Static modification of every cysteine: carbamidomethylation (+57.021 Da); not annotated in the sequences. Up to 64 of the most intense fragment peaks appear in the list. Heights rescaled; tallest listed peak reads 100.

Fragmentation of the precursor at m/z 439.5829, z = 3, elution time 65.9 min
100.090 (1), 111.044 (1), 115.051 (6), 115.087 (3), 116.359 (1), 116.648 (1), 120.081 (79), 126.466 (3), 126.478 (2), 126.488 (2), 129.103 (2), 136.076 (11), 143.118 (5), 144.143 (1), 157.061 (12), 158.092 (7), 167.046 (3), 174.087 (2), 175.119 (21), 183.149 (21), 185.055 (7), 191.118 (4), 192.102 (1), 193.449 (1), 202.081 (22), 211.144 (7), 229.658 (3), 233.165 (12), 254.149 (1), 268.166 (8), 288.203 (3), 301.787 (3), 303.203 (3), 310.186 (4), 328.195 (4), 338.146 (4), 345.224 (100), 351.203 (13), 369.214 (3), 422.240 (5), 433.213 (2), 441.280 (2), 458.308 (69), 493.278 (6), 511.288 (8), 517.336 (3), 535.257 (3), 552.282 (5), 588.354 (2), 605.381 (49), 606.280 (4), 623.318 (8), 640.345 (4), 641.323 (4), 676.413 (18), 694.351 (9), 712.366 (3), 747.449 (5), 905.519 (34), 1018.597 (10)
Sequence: SNPLGTAAFIGLR
Estimated confidence: confident
Theoretical neutral mass: 1315.7248 Da | Error: +1.5 ppm
Assigned peaks:
100.090 1 ?
111.044 1 ?
115.051 6 ?
115.087 3 ?
116.359 1 ?
116.648 1 ?
120.081 79 immonium F
126.466 3 ?
126.478 2 ?
126.488 2 ?
129.103 2 ?
136.076 11 ?
143.118 5 ?
144.143 1 ?
157.061 12 ?
158.092 7 y(1)-NH3
167.046 3 ?
174.087 2 a(2)
175.119 21 y(1)
183.149 21 internal PL-CO
185.055 7 b(2)-NH3
191.118 4 ?
192.102 1 ?
193.449 1 ?
202.081 22 b(2)
211.144 7 internal PL
229.658 3 y(4)^2
233.165 12 ?
254.149 1 ?
268.166 8 internal PLG
288.203 3 y(2)
301.787 3 ?
303.203 3 ?
310.186 4 ?
328.195 4 y(3)-NH3
338.146 4 ?
345.224 100 y(3)
351.203 13 ?
369.214 3 internal PLGT
422.240 5 ?
433.213 2 ?
441.280 2 y(4)-NH3
458.308 69 y(4)
493.278 6 ?
511.288 8 internal PLGTAA
517.336 3 ?
535.257 3 ?
552.282 5 b(6)-H2O
588.354 2 y(5)-NH3
605.381 49 y(5)
606.280 4 ?
623.318 8 b(7)-H2O
640.345 4 ?
641.323 4 b(7)
676.413 18 y(6)
694.351 9 b(8)-H2O
712.366 3 b(8)
747.449 5 y(7)
905.519 34 y(9)
1018.597 10 y(10)

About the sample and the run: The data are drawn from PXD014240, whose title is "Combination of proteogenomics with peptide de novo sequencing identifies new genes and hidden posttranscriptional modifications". Source species: Sordaria macrospora. Mycelium ground in liquid nitrogen, buffer extraction, ethanol precipitation, trypsin or GluC digestion; fractionated peptides on Ultimate 3000 nanoLC with Q Exactive HF, or unfractionated on Orbitrap Fusion Lumos for label-free quantification and PRM; PEAKS searches. Sample details: strain: R19027 (wild type); genotype: wild type; genome: PRJNA391581; material: mycelium; time: 7 days; medium: BMM liquid medium; method: trypsin digestion, pH 8. For digestion, trypsin was used.